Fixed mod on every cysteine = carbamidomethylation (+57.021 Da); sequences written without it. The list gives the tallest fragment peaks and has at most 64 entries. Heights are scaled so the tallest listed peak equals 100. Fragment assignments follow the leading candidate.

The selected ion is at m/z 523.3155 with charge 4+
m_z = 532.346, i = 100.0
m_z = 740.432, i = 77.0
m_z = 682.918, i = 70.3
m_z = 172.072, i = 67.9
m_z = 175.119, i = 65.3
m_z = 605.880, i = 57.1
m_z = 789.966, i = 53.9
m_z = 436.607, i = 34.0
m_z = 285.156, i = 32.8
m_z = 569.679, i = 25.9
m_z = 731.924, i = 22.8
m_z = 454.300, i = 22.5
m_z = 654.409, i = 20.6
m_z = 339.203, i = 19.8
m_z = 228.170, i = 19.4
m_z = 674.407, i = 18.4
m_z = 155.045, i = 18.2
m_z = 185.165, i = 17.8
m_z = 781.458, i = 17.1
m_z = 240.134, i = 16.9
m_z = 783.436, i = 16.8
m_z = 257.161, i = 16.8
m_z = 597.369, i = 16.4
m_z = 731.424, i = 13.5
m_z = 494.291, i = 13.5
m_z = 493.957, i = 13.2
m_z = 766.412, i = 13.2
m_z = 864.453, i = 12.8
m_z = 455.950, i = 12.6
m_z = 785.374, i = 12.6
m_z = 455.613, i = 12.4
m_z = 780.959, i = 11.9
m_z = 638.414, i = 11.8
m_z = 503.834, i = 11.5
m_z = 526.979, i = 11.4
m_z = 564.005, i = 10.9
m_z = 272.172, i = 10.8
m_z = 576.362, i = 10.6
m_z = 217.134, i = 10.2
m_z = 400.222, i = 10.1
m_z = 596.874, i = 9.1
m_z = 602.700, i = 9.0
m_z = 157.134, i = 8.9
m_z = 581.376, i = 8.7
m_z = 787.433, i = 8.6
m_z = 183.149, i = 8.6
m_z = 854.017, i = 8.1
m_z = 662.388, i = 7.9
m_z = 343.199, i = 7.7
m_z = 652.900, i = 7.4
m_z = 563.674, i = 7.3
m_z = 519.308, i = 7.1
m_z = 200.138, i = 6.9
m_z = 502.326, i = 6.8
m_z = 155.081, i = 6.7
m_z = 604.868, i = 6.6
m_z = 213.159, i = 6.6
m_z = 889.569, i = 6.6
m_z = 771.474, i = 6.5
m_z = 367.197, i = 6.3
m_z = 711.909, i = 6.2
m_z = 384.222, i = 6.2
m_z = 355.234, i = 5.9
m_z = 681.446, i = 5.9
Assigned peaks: 155.045 b2-NH3+ | 155.081 int GP | 172.072 b2+ | 175.119 y1+ | 185.165 int IV-CO | 213.159 int IV | 228.170 int VK | 257.161 a3+ | 285.156 b3+ | 343.199 int KVN[Deamidated] | 355.234 y9+++ | 367.197 b4-NH3+ | 384.222 b4+ | 400.222 int KVN[Deamidated]G | 436.607 y11+++ | 454.300 y7++ | 455.613 y12+++ | 455.950 y12+++ isotope | 493.957 y13+++ | 494.291 y13+++ isotope | 503.834 y8++ | 526.979 y14+++ | 532.346 y9++ | 569.679 y15+++ | 597.369 y10-NH3++ | 602.700 y16+++ | 605.880 y10++ | 638.414 y5+ | 654.409 y11++ | 674.407 y12-NH3++ | 682.918 y12++ | 731.924 y13-NH3++ | 740.432 y13++ | 766.412 b8-NH3+ | 781.458 y14-NH3++ | 783.436 b8+ | 789.966 y14++ | 854.017 y15++
Best hit: GNIVKVN[Deamidated]GPFGVIRPPLRR 0.99
Molecular formula: C95H160N30O23; Calculated monoisotopic mass: 2089.2273 Da; Precursor error: +2.7 ppm; Bonds covered: 13 of 18; From protein: 12S seed storage protein CRB (CRB, P15456); Species: Arabidopsis thaliana; Observed mass: 2089.233 Da; Order taken from the database: G1-N2, I13-R14, P15-R18

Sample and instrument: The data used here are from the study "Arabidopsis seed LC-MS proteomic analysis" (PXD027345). This sample is of Arabidopsis thaliana origin. Freeze-dried seeds extracted in Tris/sucrose/KCl/MgCl2 buffer with cycloheximide and chloramphenicol; chloroform/methanol precipitation; tryptic digest; Oasis HLB SPE cleanup; nanoAcquity 2-D UPLC coupled to Q Exactive HF. The sample: strain: Columbia-0; material: germinating seeds; genotype: wild type; extract: total protein, chloroform/methanol precipitation, tryptic digest. Proteolysis was carried out with trypsin. Mass spectrometer Q Exactive HF, fragmentation HCD.